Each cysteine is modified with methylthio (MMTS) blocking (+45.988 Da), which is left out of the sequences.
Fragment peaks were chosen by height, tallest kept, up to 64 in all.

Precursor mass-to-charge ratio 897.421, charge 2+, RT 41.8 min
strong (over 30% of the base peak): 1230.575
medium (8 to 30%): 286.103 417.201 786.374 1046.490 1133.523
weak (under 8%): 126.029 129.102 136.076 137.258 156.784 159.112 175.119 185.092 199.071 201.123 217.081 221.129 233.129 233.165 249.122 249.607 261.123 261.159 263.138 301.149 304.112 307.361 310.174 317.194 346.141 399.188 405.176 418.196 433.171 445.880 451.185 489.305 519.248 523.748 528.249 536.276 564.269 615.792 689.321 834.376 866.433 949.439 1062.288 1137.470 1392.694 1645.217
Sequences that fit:
1. LSDTFPSPYPNEEAAR (confidence 99%)
Modified residues: none
Chemical formula: C79H116N20O28
Monoisotopic mass: 1792.8268 Da
Share of listed intensity explained: 73%
Protein: Cytochrome c1, heme protein, mitochondrial (LOC103514702, A0A1S4EI60)
Residues: 132-147
Species: Diaphorina citri
Precursor neutral mass: 1792.827 Da
Annotation:
y1: 175.119
y3: 317.194
y6: 689.321
y7: 786.374
y8: 949.439
y9: 1046.490
y9 2+: 523.748
y10: 1133.523
y11: 1230.575
y11 2+: 615.792
b2: 201.123
b4: 417.201
b5: 564.269
b4-H2O: 399.188
internal-PS: 185.092
internal-DT-H2O: 199.071
internal-DT: 217.081
internal-TF-CO: 221.129
internal-PY-CO: 233.129
internal-TF: 249.122
internal-PY: 261.123
internal-SDT-H2O: 286.103
internal-SDT: 304.112
internal-SDTF: 451.185
imm. Y: 136.076

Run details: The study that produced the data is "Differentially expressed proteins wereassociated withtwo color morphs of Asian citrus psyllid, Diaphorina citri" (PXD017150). Sample source (organism): Diaphorina citri. The protease here was trypsin. Note that the instrument was Q Exactive.